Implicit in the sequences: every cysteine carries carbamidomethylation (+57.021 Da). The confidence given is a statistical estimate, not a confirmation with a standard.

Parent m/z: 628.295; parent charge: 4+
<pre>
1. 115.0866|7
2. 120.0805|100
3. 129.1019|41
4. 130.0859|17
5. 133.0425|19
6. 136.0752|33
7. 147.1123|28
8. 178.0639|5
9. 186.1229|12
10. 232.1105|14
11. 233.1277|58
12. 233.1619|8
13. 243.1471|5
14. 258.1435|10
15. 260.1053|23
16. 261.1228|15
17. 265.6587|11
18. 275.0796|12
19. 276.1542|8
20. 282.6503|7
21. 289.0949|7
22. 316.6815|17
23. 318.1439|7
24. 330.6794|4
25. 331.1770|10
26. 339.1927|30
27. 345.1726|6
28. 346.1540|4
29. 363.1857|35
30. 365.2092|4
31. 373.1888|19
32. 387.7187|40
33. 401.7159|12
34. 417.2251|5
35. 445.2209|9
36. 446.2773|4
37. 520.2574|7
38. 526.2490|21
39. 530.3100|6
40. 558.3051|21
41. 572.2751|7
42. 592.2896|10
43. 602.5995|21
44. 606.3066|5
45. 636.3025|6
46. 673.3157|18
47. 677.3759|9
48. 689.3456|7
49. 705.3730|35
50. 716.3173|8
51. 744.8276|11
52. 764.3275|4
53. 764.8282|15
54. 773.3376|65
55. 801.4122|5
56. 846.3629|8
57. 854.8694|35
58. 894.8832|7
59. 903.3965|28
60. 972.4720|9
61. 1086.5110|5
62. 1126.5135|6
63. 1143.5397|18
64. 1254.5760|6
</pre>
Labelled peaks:
ion	m/z
F immonium	120.0805
y1-H2O	129.1019
y1-NH3	130.0859
C(cam) immonium	133.0425
Y immonium	136.0752
y1	147.1123
b2	186.1229
int(CV-CO)	232.1105
int(PY-CO)	233.1277
y2-H2O	258.1435
int(CV)	260.1053
int(PY)	261.1228
int(GGC)	275.0796
y2	276.1542
int(CQ)	289.0949
int(PYG)	318.1439
y3-H2O	345.1726
b3	346.1540
y3	363.1857
int(CVL)	373.1888
b7++	401.7159
a4	417.2251
b4	445.2209
int(CVLF)	520.2574
y4	526.2490
a5	530.3100
b5	558.3051
y10++	572.2751
y16+++	602.5995
y11++	636.3025
y5	673.3157
a6	677.3759
b6	705.3730
y12++	716.3173
y13++	744.8276
y14-H2O++	764.3275
y14-NH3++	764.8282
y14++	773.3376
y6	801.4122
y15++	854.8694
y16-NH3++	894.8832
y16++	903.3965
y8	972.4720
y9	1086.5110
y10-NH3	1126.5135
y10	1143.5397
y11-NH3	1254.5760
Shortlist: {"GKCVLFPYGGCQGNGNKFYSEK": "very strong"}
PTMs: only the fixed ones; Chemical formula: C111H164N30O33S2; Theoretical neutral mass: 2509.1519 Da; Bond coverage: 19 of 21; Protein match: Protein AMBP (AMBP, P02760)

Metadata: The sample was obtained from Homo sapiens. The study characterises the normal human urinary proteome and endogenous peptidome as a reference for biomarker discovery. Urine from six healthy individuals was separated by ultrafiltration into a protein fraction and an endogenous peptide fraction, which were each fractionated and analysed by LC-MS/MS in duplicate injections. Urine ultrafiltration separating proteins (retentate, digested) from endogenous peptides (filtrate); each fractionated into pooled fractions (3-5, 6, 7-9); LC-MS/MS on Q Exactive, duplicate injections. Experimental condition: material: urine; clinical group: healthy; extract: protein fraction (ultrafiltration retentate, digested); fraction: fraction 7-9; method: LC-MS/MS, Q Exactive. Ions fragmented via HCD.